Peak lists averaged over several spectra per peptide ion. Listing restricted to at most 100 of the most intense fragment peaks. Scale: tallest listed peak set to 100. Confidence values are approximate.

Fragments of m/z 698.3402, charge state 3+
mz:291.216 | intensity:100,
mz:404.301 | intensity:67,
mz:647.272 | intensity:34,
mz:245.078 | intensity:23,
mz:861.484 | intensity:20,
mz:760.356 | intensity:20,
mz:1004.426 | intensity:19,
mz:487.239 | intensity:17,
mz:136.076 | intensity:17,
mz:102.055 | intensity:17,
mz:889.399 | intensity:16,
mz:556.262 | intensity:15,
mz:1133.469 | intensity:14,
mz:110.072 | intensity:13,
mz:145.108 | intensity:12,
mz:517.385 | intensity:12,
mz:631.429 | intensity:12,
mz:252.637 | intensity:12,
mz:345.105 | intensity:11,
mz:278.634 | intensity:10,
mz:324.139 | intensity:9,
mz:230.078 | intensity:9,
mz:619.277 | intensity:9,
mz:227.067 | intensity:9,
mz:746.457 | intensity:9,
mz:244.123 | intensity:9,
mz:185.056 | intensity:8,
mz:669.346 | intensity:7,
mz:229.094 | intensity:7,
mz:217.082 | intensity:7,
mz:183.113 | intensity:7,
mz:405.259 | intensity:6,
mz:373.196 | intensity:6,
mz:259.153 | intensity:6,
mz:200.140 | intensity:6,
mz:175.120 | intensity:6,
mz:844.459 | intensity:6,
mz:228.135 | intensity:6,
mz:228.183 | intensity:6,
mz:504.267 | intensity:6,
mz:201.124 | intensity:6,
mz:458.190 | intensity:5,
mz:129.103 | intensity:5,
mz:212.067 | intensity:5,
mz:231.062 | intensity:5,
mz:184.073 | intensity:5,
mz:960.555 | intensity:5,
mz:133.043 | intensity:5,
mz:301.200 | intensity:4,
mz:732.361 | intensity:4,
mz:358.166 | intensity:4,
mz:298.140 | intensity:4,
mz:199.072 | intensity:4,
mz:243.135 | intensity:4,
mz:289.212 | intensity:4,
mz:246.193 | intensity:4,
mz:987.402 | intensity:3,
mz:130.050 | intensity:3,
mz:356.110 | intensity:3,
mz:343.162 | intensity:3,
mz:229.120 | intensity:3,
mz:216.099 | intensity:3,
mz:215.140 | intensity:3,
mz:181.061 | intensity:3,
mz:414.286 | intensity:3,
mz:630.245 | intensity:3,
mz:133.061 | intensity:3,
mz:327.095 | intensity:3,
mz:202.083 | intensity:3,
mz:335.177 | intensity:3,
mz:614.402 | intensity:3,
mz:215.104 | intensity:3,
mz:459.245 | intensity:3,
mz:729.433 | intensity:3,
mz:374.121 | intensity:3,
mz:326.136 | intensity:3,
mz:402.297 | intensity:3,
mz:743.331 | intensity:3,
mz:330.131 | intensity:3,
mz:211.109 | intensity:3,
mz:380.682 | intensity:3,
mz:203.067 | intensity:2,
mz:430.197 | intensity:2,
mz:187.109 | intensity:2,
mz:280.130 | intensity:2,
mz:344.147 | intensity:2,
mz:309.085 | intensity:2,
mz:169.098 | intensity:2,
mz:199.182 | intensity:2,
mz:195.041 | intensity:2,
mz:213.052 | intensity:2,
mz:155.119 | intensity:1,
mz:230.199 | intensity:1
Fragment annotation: 291.216: y1 | 404.301: y2 | 647.272: b4 | 245.078: int. ED | 861.484: y6 | 760.356: b5 | 1004.426: b7 | 487.239: b3 | 102.055: immonium E | 889.399: b6 | 1133.469: b8 | 145.108: whole tag | 517.385: y3 | 631.429: y4 | 345.105: int. DDN | 230.078: int. DN | 619.277: a4 | 227.067: int. ED-H2O | 746.457: y5 | 229.094: int. NN | 217.082: int. ED-CO | 373.196: b2 | 259.153: b1 | 200.140: int. NL-CO | 844.459: y6-NH3 | 228.135: int. NL | 201.124: int. EV-CO | 458.190: int. DDNL | 231.062: int. DD | 960.555: y7 | 133.043: immonium C(cam) | 732.361: a5 | 358.166: int. LED | 243.135: int. LE | 987.402: b7-NH3 | 356.110: int. EDE-H2O | 343.162: int. DNL | 229.120: int. EV | 215.140: int. LE-CO | 630.245: b4-NH3 | 202.083: int. DN-CO | 614.402: y4-NH3 | 215.104: int. VD | 459.245: a3 | 729.433: y5-NH3 | 374.121: int. EDE | 326.136: int. DEV-H2O | 743.331: b5-NH3 | 330.131: int. VDD | 211.109: int. EV-H2O | 203.067: int. DD-CO | 187.109: int. VD-CO | 344.147: int. DEV
Top hit: (+144.10)-NNNC(+57.02)LEDEVDDNLIK(+144.10)
Reliability: firm
Other contenders: none close
Mods: an iTRAQ 4-plex tag on the N-terminus, carbamidomethylation on C4 and an iTRAQ 4-plex tag on K15
Molecular formula: C80[13C]6H141N23[15N]2O33S
Calculated monoisotopic mass: 2091.9986 Da
Intensity explained: 73%
Protein: Uncharacterized protein PF3D7_1446700 (PF14_0444, Q8IL06)
Protein positions: 64-78
Residues whose order the peaks leave open: none

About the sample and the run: The sample analysed here came from Plasmodium falciparum. The peptide ions were fragmented by HCD.